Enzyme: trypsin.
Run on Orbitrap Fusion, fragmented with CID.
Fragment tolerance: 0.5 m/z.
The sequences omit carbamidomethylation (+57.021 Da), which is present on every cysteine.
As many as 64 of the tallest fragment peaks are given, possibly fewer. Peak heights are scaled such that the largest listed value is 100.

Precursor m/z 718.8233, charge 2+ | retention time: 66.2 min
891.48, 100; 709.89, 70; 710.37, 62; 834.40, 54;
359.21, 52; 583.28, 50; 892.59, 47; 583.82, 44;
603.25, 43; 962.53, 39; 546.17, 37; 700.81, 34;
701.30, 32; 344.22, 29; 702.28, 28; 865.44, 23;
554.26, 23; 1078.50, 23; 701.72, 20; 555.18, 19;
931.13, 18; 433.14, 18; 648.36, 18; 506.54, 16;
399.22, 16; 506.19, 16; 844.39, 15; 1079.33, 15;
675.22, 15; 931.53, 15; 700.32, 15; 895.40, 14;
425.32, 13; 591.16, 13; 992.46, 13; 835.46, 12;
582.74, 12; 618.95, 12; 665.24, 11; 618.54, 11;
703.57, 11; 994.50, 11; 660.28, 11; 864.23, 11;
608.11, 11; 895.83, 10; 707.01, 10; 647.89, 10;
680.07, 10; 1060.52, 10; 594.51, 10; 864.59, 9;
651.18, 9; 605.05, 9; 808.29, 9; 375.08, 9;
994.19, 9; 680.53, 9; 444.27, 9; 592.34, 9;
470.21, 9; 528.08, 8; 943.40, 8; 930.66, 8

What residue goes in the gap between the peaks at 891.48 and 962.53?
The residue matching the gap of 71.05 is alanine (A), residue mass 71.04.

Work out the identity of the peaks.
ion	m/z
y3 +PSR	359.21
y4 +F	506.19
y8	834.40
y9 +G	891.48
y10 +A	962.53
b3 +LDD	344.22
b5 +MA	546.17
b6 +G	603.25
b7 +P	700.32
b9 +GS	844.39
b10 +S	931.53
b11 +F	1078.50
b11-H2O	1060.52
precursor-H2O++	709.89
y8 isotope	835.46
y9 isotope	892.59
b11 isotope	1079.33

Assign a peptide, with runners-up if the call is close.
1) LDDMAGPGSSFPSR | 99%

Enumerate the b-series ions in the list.
b3, b5, b6, b7, b9, b10 and b11.

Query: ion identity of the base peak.
The peak at m/z 891.48 is the ion y9, which here means the last 9 residues (GPGSSFPSR), charge 1+.